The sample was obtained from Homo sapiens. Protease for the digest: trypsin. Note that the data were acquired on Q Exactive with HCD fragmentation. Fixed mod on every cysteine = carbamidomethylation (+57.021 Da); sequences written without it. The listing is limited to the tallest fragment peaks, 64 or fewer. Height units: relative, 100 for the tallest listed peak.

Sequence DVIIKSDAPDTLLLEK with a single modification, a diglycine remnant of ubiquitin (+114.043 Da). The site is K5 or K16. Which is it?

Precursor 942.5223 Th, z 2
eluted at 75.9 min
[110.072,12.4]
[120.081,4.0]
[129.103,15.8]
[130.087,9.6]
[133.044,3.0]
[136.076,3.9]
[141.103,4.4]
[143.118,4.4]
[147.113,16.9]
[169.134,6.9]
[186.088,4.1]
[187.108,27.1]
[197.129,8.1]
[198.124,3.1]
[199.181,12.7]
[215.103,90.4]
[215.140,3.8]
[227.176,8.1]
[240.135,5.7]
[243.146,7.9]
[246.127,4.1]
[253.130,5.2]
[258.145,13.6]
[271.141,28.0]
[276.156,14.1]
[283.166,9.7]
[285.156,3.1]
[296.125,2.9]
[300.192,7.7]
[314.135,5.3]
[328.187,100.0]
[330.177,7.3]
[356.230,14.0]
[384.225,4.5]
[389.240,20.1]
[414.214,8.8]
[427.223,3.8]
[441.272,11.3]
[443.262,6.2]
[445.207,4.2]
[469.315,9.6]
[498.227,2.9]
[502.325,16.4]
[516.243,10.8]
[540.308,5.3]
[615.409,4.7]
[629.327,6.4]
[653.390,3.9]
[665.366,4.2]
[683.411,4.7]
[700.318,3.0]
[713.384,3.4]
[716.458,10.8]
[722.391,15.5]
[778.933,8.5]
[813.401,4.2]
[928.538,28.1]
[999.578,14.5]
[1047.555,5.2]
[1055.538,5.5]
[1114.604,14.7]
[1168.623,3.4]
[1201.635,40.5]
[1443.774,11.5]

Localized to K5: DVIIK[GG]SDAPDTLLLEK. Placement on K5 fits y3 at 389.240, y8 at 928.538 and y11 at 1201.635; placement on K16 does not.

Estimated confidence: firm, 99%
Peak labels: {"147.113": "y1", "276.156": "y2", "389.240": "y3", "502.325": "y4", "615.409": "y5", "716.458": "y6", "928.538": "y8", "999.578": "y9", "1114.604": "y10", "1201.635": "y11", "1443.774": "y12", "722.391": "y12++", "778.933": "y13++", "215.103": "b2", "328.187": "b3", "441.272": "b4", "683.411": "b5", "129.103": "y1-H2O", "130.087": "y1-NH3", "258.145": "y2-H2O", "713.384": "y12-H2O++", "187.108": "a2", "300.192": "a3", "197.129": "internal-TL-H2O", "199.181": "internal-II-CO", "215.140": "internal-TL", "227.176": "internal-II", "296.125": "internal-PDT-H2O", "314.135": "internal-PDT", "330.177": "internal-K[GG]S", "356.230": "internal-IK[GG]", "427.223": "internal-PDTL", "443.262": "internal-IK[GG]S", "445.207": "internal-K[GG]SD", "469.315": "internal-IIK[GG]", "516.243": "internal-K[GG]SDA", "540.308": "internal-PDTLL", "653.390": "internal-PDTLLL"}